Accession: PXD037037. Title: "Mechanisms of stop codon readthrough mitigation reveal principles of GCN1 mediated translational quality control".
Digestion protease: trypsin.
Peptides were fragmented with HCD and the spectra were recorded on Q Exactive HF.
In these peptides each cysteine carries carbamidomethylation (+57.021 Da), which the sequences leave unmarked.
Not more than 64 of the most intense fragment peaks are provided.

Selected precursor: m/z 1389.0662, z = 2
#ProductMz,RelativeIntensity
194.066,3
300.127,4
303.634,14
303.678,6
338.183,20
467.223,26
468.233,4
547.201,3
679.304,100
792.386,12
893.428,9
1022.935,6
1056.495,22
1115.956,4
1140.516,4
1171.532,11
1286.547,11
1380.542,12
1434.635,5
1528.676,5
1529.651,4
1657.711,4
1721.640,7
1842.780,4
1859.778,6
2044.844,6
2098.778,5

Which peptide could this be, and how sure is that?
DTSENADGQSDENKDDYTIPDEYR
Posterior probability: 0.99
Not ruled out: n/a

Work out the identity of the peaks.
338.183: y2; 467.223: y3; 547.201: b5; 679.304: y5; 792.386: y6; 893.428: y7; 1022.935: y17^2; 1056.495: y8; 1115.956: y19^2; 1171.532: y9; 1286.547: y10; 1380.542: precursor-17^2; 1528.676: y12; 1657.711: y13; 1721.640: b16; 1842.780: y15-17; 1859.778: y15; 2044.844: y17